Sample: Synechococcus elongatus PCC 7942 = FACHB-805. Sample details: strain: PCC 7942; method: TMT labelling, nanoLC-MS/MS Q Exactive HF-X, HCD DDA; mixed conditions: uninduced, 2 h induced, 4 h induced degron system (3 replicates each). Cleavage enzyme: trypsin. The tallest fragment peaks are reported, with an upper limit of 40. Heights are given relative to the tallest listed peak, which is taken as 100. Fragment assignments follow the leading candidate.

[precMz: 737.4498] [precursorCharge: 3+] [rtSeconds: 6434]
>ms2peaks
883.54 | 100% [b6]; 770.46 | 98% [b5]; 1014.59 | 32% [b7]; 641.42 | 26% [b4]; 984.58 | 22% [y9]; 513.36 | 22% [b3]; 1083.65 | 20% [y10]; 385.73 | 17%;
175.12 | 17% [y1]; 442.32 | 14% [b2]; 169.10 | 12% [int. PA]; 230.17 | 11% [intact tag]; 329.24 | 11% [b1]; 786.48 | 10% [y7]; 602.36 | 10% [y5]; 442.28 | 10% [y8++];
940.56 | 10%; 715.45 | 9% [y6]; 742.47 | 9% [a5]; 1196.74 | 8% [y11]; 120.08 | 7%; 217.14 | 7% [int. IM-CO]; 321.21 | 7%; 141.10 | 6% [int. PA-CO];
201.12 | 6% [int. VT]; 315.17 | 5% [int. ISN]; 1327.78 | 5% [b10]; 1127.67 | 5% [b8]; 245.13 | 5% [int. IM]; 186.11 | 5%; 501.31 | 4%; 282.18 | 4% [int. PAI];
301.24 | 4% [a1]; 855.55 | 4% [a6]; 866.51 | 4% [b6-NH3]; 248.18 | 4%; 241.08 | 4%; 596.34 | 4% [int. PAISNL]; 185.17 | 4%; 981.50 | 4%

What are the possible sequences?
(tmt)-VLAQEIMIVTPAISNLIR
Confidence: 90%

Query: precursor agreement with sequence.
Calc. m/z 737.4430, error +9.3 ppm.

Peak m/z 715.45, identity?
The annotation at m/z 715.45 is y6, which stands for the last 6 residues (ISNLIR), charge 1+.

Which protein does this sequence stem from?
Twitching motility protein (Synpcc7942_2070, Q31LG9), residues 284 to 301; the same sequence is also encoded elsewhere (other genes: 1).

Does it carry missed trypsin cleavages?
No missed cleavages.